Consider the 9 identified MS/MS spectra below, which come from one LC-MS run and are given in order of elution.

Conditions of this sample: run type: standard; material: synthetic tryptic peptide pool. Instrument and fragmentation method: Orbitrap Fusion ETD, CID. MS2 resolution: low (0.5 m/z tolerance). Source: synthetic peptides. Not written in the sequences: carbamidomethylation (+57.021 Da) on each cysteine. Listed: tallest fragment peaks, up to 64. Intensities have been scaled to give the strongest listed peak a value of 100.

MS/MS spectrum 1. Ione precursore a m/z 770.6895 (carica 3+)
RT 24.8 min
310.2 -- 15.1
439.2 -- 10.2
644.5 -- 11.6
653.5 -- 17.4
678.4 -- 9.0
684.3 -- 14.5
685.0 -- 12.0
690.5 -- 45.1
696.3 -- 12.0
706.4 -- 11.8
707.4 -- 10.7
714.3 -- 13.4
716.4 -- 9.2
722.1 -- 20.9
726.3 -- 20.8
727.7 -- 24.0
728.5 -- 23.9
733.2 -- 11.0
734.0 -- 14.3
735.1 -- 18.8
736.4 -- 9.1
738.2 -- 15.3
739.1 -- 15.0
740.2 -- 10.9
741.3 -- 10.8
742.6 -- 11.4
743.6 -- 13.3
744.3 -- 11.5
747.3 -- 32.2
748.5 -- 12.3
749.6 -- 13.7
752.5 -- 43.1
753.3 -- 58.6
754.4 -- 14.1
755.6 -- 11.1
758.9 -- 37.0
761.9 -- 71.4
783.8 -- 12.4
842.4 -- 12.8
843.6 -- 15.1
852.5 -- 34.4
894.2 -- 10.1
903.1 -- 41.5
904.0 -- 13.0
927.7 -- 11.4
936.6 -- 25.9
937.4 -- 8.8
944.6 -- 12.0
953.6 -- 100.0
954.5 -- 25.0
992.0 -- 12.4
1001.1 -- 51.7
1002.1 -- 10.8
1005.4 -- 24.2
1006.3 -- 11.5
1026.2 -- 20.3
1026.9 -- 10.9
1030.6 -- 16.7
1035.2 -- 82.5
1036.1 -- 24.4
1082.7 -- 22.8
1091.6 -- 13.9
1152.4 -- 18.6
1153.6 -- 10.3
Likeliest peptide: AGLYTTHTGQKFYQCDEYK
Confidence: very high
Intensity explained: 48%; Backbone bonds with an ion: 15 of 18; Observed mass: 2309.047 Da; Stretches of unproven order: G9-Q10, C15-D16, Y18-K19
Annotated peaks: y15++ (953.6) | y16++ (1035.2) | b17++ (1001.1) | y16+++ (690.5) | y14++ (903.1) | y13++ (852.5) | y18+++ (747.3) | b16++ (936.6) | y7 (1005.4) | b18++ or y17-H2O++ (1082.7) | b13++ (735.1) | y8 (1152.4) | b12++ (653.5) | b10 (1030.6) | y2 (310.2) | y17++ (1091.6) | y5 (714.3) | y6 (842.4) | y12++ (783.8) | b12-H2O++ (644.5) | y7 isotope (1006.3) | y11++ (733.2) | y8 isotope (1153.6) | y3 (439.2)

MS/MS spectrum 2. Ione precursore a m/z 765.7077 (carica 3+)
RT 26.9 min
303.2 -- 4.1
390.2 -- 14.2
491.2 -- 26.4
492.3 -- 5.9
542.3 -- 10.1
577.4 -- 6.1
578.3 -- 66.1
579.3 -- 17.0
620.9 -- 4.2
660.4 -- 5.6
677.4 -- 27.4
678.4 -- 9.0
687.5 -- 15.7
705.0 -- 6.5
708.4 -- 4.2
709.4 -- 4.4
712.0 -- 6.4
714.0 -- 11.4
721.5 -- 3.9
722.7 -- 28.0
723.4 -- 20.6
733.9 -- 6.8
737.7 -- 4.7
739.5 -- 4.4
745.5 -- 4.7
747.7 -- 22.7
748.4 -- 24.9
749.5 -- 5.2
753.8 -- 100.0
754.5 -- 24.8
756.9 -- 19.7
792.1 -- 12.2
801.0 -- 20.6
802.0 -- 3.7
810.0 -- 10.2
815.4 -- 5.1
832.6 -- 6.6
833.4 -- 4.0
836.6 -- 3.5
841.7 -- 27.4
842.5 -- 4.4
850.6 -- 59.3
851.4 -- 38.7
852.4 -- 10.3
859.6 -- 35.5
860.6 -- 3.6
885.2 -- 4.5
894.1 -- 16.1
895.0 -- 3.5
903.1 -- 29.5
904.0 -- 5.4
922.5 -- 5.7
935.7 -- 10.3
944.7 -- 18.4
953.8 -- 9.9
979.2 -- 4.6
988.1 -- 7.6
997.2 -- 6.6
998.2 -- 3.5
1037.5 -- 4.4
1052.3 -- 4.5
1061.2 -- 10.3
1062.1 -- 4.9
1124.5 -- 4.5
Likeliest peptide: GEIANQLEKSTSDASSVSTSQR
Confidence: very high
Intensity explained: 56%; Backbone bonds with an ion: 10 of 21; Observed mass: 2294.101 Da; Stretches of unproven order: G1-T11
Annotated peaks: y5 (578.3) | b17-H2O++ (850.6) | y8 (851.4) | b17++ (859.6) | b18++ (903.1) | b14++ (722.7) | y6 (677.4) | y4 (491.2) | b16-H2O++ (801.0) | b19-H2O++ (944.7) | y5 isotope (579.3) | b18-H2O++ (894.1) | b13++ (687.5) | y3 (390.2) | b14-H2O++ (714.0) | y8 isotope (852.4) | b21++ (1061.2) | b16++ (810.0) | b19++ (953.8) | y6 isotope (678.4) | b20++ (997.2) | y9 (922.5) | y11 (1124.5) | b7-NH3 (709.4) | y10 (1037.5) | b7-H2O (708.4) | y2 (303.2)

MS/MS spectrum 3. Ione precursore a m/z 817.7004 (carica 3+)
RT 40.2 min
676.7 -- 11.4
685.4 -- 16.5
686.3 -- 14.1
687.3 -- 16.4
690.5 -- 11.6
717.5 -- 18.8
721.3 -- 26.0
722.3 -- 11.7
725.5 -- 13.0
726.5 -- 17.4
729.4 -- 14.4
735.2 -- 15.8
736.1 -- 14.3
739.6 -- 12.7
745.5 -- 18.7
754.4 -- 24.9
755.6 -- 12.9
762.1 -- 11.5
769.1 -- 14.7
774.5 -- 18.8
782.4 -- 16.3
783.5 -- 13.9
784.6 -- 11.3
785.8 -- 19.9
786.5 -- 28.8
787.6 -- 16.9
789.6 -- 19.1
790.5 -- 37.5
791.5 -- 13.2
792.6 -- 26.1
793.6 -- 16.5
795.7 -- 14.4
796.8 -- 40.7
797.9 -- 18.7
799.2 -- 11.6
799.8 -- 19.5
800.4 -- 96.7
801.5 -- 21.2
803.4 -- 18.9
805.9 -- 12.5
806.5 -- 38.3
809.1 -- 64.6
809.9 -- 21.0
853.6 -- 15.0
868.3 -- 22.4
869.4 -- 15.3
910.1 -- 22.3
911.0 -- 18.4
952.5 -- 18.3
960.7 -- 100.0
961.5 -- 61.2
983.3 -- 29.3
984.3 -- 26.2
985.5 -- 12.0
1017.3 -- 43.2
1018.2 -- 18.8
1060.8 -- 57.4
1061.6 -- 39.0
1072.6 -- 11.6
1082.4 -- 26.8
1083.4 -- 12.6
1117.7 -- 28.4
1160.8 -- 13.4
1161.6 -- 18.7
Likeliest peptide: MSLSITNNGHSVQVDFNDSDDR
Confidence: high
Intensity explained: 28%; Backbone bonds with an ion: 9 of 21; Observed mass: 2450.079 Da; Stretches of unproven order: S2-L3, N7-Q13, N17-R22
Annotated peaks: y17++ (960.7) | y19++ (1060.8) | y18++ (1017.3) | y8 (983.3) | y9 (1082.4) | b15++ (792.6) | y6 (721.3) | y7 (868.3) | y16++ (910.1) | b13++ (685.4) | y7 isotope (869.4) | y21++ (1160.8) | y9 isotope (1083.4) | y6 isotope (722.3)

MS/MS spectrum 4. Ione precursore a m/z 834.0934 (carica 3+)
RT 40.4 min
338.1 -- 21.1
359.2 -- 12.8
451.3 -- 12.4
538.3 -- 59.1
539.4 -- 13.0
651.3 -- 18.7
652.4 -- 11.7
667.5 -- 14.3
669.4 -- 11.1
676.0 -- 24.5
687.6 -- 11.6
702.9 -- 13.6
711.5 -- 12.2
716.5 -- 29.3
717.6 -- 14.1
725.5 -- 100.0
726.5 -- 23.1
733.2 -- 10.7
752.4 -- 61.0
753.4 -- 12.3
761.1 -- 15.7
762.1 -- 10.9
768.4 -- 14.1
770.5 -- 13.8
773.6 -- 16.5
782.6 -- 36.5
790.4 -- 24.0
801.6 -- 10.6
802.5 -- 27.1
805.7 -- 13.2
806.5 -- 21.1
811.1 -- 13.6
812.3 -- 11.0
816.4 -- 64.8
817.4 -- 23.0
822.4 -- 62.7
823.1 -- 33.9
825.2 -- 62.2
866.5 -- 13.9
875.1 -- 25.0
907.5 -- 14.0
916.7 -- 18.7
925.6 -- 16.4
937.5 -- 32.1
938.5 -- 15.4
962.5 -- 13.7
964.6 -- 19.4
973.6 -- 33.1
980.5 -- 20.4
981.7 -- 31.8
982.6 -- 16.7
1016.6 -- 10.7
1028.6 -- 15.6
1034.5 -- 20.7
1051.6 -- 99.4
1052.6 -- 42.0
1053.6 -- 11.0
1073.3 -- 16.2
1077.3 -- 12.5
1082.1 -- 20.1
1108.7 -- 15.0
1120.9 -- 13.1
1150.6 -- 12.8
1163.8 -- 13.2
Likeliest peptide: EMAIGDHILQQNVNGQTISLYR
Confidence: very high
Intensity explained: 53%; Backbone bonds with an ion: 13 of 21; Observed mass: 2499.258 Da; Stretches of unproven order: E1-M2, A3-I4, G5-L9, Q10-N12
Annotated peaks: b13++ (725.5) | y9 (1051.6) | y6 (752.4) | y4 (538.3) | y9 isotope (1052.6) | b14++ (782.6) | y8 (937.5) | b18++ (981.7) | b13-H2O++ (716.5) | b16++ (875.1) | b12++ (676.0) | y2 (338.1) | y9-NH3 (1034.5) | b9 (980.5) | b20++ (1082.1) | y5 (651.3) | b17++ (925.6) | y13++ (761.1) | y18++ (1028.6) | y8 isotope (938.5) | b9-H2O (962.5) | b15++ (811.1) | b21++ (1163.8) | y20++ (1120.9) | y4 isotope (539.4) | y10 (1150.6) | y3 (451.3) | y6 isotope (753.4) | b19-H2O++ (1016.6)

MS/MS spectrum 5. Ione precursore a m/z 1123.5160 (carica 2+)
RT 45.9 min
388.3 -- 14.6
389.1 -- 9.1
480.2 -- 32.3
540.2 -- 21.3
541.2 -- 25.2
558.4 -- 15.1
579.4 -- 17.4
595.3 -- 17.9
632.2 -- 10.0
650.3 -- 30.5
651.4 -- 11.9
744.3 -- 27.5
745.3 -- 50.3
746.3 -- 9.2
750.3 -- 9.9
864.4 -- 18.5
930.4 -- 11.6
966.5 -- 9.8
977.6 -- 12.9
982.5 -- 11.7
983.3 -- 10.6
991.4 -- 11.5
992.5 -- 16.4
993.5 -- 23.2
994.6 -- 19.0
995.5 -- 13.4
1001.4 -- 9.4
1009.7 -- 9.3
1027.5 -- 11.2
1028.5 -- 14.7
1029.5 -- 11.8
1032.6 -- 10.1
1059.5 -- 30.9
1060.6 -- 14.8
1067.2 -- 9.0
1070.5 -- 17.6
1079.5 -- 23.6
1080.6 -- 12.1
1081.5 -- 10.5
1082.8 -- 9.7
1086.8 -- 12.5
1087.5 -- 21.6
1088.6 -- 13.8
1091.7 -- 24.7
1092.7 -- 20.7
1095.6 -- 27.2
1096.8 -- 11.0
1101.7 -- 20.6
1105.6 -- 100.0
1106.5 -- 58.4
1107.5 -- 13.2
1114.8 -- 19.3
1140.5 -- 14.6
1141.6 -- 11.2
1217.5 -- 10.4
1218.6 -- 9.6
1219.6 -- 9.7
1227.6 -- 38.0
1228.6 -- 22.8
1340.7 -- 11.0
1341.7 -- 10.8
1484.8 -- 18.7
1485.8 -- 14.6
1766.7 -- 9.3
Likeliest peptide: EQGSSSGEGSLSFEDVAVGFTR
Confidence: very high
Intensity explained: 36%; Backbone bonds with an ion: 10 of 21; Observed mass: 2245.017 Da; Stretches of unproven order: E1-G3, S4-E8, G9-S10, D15-V16, G19-R22
Annotated peaks: b8-NH3 (745.3) | y11 (1227.6) | y4 (480.2) | y6 (650.3) | b8-H2O (744.3) | y9 (993.5) | y11 isotope (1228.6) | p-H2O++ (1114.8) | y14 (1484.8) | y8 (864.4) | y5 (579.4) | y10 (1140.5) | y14 isotope (1485.8) | y6 isotope (651.4) | a11 (991.4) | y10 isotope (1141.6) | y12 (1340.7) | y12 isotope (1341.7) | y19++ (966.5) | b11-H2O (1001.4) | b18 (1766.7) | b8-NH3 isotope (746.3)

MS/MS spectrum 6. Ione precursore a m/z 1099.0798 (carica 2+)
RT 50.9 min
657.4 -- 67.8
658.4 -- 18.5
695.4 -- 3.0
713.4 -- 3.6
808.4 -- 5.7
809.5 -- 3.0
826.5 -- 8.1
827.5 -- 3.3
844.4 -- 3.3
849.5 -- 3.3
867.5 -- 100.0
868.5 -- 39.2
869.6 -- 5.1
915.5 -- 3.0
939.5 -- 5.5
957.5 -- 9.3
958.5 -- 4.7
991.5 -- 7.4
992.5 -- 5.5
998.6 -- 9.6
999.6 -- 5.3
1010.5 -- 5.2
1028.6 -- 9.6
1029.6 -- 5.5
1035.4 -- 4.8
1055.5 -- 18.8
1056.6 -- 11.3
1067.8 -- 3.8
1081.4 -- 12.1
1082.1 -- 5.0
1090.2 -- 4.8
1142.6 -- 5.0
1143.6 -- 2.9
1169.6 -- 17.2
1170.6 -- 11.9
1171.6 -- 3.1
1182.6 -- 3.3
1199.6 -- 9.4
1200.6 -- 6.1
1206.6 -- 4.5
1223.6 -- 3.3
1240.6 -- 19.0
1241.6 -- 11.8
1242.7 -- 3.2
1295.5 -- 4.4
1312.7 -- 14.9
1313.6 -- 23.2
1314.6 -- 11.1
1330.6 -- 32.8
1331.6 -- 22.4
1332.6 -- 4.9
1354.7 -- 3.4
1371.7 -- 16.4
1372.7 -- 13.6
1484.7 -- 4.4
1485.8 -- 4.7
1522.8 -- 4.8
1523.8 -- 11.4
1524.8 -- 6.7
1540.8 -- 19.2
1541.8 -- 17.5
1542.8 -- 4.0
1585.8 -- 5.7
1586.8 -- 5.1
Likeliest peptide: AIADQLTLMANGMPLPGGGTLR
Confidence: high
Intensity explained: 89%; Backbone bonds with an ion: 9 of 21; Observed mass: 2196.145 Da; Stretches of unproven order: A1-L6, P14-L15, P16-R22
Annotated peaks: y9 (867.5) | y7 (657.4) | y9 isotope (868.5) | b13 (1330.6) | b13-NH3 (1313.6) | b13 isotope (1331.6) | b15 (1540.8) | y13 (1240.6) | y11 (1055.5) | y7 isotope (658.4) | b15 isotope (1541.8) | y12 (1169.6) | y14 (1371.7) | b13-H2O (1312.7) | y14 isotope (1372.7) | y12 isotope (1170.6) | y13 isotope (1241.6) | b15-NH3 (1523.8) | y11 isotope (1056.6) | b13-NH3 isotope (1314.6) | y10 (998.6) | b10 (1028.6) | b12 (1199.6) | b9 (957.5) | b8 (826.5) | b15-NH3 isotope (1524.8) | b12 isotope (1200.6) | y16 (1585.8) | b8-H2O (808.4) | b10 isotope (1029.6) | b9-H2O (939.5) | y10 isotope (999.6) | b10-H2O (1010.5) | y16 isotope (1586.8) | b11 (1142.6) | p-H2O++ (1090.2) | b15-H2O (1522.8) | y15 isotope (1485.8) | b9 isotope (958.5) | y15 (1484.7) | b7 (713.4) | y14-NH3 (1354.7) | b8 isotope (827.5) | y13-NH3 (1223.6) | y9-H2O (849.5) | b12-NH3 (1182.6) | b7-H2O (695.4) | b11 isotope (1143.6)

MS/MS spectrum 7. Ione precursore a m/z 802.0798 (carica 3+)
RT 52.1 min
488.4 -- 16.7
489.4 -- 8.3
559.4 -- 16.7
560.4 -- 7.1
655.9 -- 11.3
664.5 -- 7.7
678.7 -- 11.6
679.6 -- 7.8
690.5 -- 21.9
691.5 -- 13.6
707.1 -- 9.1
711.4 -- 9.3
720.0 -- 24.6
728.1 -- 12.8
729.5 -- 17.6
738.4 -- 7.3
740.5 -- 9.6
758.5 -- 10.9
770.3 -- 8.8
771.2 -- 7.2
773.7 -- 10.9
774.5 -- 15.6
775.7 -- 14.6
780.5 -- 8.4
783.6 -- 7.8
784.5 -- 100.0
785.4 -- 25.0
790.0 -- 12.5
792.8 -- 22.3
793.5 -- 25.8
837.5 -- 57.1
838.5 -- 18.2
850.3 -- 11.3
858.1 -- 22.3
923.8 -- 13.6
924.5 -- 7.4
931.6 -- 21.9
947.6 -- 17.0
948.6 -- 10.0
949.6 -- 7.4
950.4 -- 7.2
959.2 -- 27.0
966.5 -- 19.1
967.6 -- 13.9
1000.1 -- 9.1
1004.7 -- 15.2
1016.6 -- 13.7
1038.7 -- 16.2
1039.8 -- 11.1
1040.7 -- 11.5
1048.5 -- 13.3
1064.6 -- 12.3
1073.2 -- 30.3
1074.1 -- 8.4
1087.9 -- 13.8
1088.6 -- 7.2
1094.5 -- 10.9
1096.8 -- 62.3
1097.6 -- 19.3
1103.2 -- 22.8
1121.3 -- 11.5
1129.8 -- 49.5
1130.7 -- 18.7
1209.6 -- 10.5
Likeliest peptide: IVIAGNHELTFDQEFMADLIK
Confidence: very high
Intensity explained: 55%; Backbone bonds with an ion: 14 of 20; Observed mass: 2403.218 Da; Stretches of unproven order: I1-V2, I3-A4, G5-L9
Annotated peaks: b14++ (784.5) | y19++ (1096.8) | y7 (837.5) | b20++ (1129.8) | b19++ (1073.2) | b17++ (959.2) | b13++ (720.0) | b15++ (858.1) | y6 (690.5) | y8 (966.5) | y7 isotope (838.5) | y12++ (729.5) | b9 (947.6) | y5 (559.4) | y4 (488.4) | y17++ (1004.7) | y8 isotope (967.6) | b18++ (1016.6) | b16++ (923.8) | b10 (1048.5) | b12++ (655.9) | y9 (1094.5) | y10 (1209.6) | y5 isotope (560.4)

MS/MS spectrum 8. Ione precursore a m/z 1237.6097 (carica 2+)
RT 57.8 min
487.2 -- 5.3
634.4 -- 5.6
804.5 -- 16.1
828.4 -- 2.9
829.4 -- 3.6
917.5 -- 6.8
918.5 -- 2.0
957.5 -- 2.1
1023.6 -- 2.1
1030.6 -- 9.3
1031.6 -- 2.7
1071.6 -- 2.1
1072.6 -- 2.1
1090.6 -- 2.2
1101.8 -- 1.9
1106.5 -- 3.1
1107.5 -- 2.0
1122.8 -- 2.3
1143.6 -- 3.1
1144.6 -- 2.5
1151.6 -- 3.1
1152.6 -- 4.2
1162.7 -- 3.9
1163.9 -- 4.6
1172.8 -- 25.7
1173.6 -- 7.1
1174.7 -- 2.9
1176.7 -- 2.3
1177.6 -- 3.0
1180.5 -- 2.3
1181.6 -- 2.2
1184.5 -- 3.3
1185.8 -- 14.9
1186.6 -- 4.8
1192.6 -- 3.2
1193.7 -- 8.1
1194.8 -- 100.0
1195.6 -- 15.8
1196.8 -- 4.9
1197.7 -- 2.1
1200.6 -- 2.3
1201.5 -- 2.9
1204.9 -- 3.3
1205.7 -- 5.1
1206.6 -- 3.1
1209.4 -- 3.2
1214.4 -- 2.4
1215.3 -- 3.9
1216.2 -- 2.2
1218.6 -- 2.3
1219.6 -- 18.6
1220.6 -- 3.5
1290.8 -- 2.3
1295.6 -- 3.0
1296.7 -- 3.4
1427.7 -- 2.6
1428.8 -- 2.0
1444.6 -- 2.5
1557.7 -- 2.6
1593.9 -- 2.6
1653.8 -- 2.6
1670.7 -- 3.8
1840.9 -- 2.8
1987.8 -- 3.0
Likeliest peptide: MENYNQTSTDFILLGLFPQSR
Confidence: high
Intensity explained: 19%; Backbone bonds with an ion: 7 of 20; Observed mass: 2473.205 Da; Stretches of unproven order: M1-T7, S8-D10, F11-I12, G15-L16, P18-R21
Annotated peaks: y7 (804.5) | y9 (1030.6) | y8 (917.5) | y5 (634.4) | y4 (487.2) | b14 (1670.7) | b10 (1184.5) | b16 (1840.9) | y9 isotope (1031.6) | y14 (1593.9) | b13 (1557.7) | b14-NH3 (1653.8) | b12-NH3 (1427.7) | b12 (1444.6) | y11 (1290.8) | y8 isotope (918.5) | b12-NH3 isotope (1428.8)

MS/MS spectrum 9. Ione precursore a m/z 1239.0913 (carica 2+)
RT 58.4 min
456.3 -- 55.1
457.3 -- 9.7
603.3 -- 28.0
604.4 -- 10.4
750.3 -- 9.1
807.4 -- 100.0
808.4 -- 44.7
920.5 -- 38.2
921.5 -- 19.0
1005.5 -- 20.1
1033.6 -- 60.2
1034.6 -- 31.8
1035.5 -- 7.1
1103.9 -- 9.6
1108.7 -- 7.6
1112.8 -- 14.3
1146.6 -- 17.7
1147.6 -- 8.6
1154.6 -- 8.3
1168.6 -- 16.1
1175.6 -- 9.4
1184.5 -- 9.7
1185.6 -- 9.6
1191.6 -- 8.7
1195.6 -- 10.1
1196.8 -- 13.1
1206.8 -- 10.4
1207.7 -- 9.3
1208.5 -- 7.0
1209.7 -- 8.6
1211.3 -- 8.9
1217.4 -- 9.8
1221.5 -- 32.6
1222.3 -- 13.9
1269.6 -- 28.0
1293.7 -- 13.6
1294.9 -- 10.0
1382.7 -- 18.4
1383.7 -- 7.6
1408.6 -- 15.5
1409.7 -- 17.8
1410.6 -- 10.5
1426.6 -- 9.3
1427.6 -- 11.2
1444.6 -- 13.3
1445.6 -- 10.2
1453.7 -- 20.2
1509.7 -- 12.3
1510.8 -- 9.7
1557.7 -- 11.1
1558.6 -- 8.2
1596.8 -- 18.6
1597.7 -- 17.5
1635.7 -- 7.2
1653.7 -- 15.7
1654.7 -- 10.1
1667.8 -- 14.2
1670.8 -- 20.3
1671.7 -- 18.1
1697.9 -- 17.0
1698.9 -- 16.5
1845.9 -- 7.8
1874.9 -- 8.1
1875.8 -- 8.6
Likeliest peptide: MENYNQTSTDFILLGFFPPSR
Confidence: very high
Intensity explained: 66%; Backbone bonds with an ion: 12 of 20; Observed mass: 2476.168 Da; Stretches of unproven order: M1-Q6, P18-R21
Annotated peaks: y7 (807.4) | y9 (1033.6) | y4 (456.3) | y7 isotope (808.4) | y8 (920.5) | y9 isotope (1034.6) | y5 (603.3) | b14 (1670.8) | y8 isotope (921.5) | y14 (1596.8) | b14 isotope (1671.7) | y10 (1146.6) | y14 isotope (1597.7) | y15 (1697.9) | y15 isotope (1698.9) | b14-NH3 (1653.7) | y12 (1408.6) | y11 (1293.7) | b12 (1444.6) | y13 (1509.7) | b12-NH3 (1427.6) | b13 (1557.7) | y5 isotope (604.4) | b12 isotope (1445.6) | b14-NH3 isotope (1654.7) | y11 isotope (1294.9) | y4 isotope (457.3) | y13 isotope (1510.8) | b10 (1184.5) | b12-H2O (1426.6) | y6 (750.3) | b16 isotope (1875.8) | y10 isotope (1147.6) | b13 isotope (1558.6) | b16 (1874.9)